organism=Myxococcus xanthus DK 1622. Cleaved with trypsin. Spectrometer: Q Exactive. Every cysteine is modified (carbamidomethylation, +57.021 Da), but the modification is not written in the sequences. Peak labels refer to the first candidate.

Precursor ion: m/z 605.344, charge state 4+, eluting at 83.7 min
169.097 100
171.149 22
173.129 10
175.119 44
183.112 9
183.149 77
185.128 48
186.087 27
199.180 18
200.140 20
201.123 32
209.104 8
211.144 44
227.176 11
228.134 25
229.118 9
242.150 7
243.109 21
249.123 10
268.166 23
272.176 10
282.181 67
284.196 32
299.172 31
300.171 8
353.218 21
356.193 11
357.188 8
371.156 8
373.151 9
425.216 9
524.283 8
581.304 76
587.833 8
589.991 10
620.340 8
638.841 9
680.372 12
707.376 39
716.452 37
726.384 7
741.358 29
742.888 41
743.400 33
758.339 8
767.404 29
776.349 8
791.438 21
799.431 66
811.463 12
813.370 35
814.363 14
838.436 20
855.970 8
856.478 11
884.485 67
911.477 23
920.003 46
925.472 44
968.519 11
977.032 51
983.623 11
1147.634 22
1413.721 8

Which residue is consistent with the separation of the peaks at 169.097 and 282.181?
The difference is 113.084, which corresponds to leucine or isoleucine (L/I), residue mass 113.084.

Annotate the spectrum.
b2 at 169.097; b3 at 282.181; y15++ at 884.485; y13++ at 799.431; y17++ at 977.032; y16++ at 920.003; y12++ at 742.888; y11++ at 707.376; internal GII at 284.196; internal AIN at 299.172; y9 at 1147.634; b4 at 353.218; internal NAG at 243.109; internal INAG at 356.193; y17-NH3++ at 968.519; y14++ isotope at 856.478; y15+++ at 589.991; y10++ at 638.841; y14++ at 855.970; y11 at 1413.721; internal AGI at 242.150

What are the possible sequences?
1. APLAINAGIIAHEYAHRVFNLK: 90%

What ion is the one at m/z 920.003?
The peak at m/z 920.003 belongs to y16++, i.e. the last 16 residues (AGIIAHEYAHRVFNLK), charge 2+.